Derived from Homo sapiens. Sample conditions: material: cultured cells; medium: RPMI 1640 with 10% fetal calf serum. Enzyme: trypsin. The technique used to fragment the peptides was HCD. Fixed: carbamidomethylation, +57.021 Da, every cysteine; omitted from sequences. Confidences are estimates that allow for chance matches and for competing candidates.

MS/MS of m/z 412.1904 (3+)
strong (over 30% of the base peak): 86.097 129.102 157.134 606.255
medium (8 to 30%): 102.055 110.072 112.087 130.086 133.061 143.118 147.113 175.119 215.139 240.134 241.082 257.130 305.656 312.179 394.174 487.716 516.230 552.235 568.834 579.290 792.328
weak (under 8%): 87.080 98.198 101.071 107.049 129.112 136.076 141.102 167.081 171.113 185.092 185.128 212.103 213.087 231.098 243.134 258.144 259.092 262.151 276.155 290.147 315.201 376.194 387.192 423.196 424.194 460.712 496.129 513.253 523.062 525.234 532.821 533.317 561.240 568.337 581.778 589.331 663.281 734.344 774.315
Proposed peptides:
  IEEEKPDCSK [secure, 99%]
Modifications: only the fixed ones
Molecular formula: C50H83N13O21S
Theoretical neutral mass: 1233.5547 Da
Error: -4.3 ppm
Explained intensity: 49%
Cleavages seen: 6 of 9
Organism: Homo sapiens
Peaks accounted for: 147.113 = y1 | 394.174 = y3 | 606.255 = y5 | 734.344 = y6 | 561.240 = y9^2+ | 243.134 = b2 | 129.102 = y1-18 | 130.086 = y1-17 | 423.196 = y7-18^2+ | 487.716 = y8-18^2+ | 552.235 = y9-18^2+ | 215.139 = a2 | 516.230 = internal EEEK | 86.097 = imm L/I | 102.055 = imm E